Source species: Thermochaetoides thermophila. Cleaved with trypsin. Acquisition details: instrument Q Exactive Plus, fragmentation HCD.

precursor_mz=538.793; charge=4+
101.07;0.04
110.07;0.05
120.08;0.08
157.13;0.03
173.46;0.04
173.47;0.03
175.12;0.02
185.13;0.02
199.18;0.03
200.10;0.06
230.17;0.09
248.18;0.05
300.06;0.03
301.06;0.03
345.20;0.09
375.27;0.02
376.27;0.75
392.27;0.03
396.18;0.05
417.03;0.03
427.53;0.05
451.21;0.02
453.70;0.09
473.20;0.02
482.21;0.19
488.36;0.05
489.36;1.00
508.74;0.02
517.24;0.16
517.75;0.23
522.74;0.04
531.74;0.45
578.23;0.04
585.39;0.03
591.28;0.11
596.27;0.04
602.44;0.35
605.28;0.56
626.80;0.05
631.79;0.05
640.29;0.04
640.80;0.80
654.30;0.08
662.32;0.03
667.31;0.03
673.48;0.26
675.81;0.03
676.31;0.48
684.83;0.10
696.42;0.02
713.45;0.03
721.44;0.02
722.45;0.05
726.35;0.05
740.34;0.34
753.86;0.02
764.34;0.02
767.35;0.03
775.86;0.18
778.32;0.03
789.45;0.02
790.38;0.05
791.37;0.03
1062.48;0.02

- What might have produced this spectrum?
  (+229.16)-N(+0.98)GDHHDGVFAAQALLK(+229.16)
Probability: 99%

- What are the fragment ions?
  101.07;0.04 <imm Q>
110.07;0.05 <imm H>
120.08;0.08 <imm F>
157.13;0.03 <int. AL-CO>
173.46;0.04 <unassigned>
173.47;0.03 <unassigned>
175.12;0.02 <unassigned>
185.13;0.02 <int. AL>
199.18;0.03 <unassigned>
200.10;0.06 <int. AQ>
230.17;0.09 <tag ion>
248.18;0.05 <unassigned>
300.06;0.03 <unassigned>
301.06;0.03 <unassigned>
345.20;0.09 <b1>
375.27;0.02 <unassigned>
376.27;0.75 <y1>
392.27;0.03 <unassigned>
396.18;0.05 <b5++>
417.03;0.03 <unassigned>
427.53;0.05 <b10+++>
451.21;0.02 <b11+++>
453.70;0.09 <b6++>
473.20;0.02 <b7-H2O++>
482.21;0.19 <b7++>
488.36;0.05 <unassigned>
489.36;1.00 <y2>
508.74;0.02 <unassigned>
517.24;0.16 <b3>
517.75;0.23 <unassigned>
522.74;0.04 <b8-H2O++>
531.74;0.45 <b8++>
578.23;0.04 <unassigned>
585.39;0.03 <unassigned>
591.28;0.11 <unassigned>
596.27;0.04 <b9-H2O++>
602.44;0.35 <y3>
605.28;0.56 <b9++>
626.80;0.05 <unassigned>
631.79;0.05 <b10-H2O++>
640.29;0.04 <unassigned>
640.80;0.80 <b10++>
654.30;0.08 <b4>
662.32;0.03 <unassigned>
667.31;0.03 <b11-H2O++>
673.48;0.26 <y4>
675.81;0.03 <unassigned>
676.31;0.48 <b11++>
684.83;0.10 <unassigned>
696.42;0.02 <unassigned>
713.45;0.03 <unassigned>
721.44;0.02 <unassigned>
722.45;0.05 <unassigned>
726.35;0.05 <unassigned>
740.34;0.34 <b12++>
753.86;0.02 <unassigned>
764.34;0.02 <unassigned>
767.35;0.03 <b13-NH3++>
775.86;0.18 <b13++>
778.32;0.03 <unassigned>
789.45;0.02 <unassigned>
790.38;0.05 <unassigned>
791.37;0.03 <b5>
1062.48;0.02 <b8>

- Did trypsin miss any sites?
  Missed sites: 0.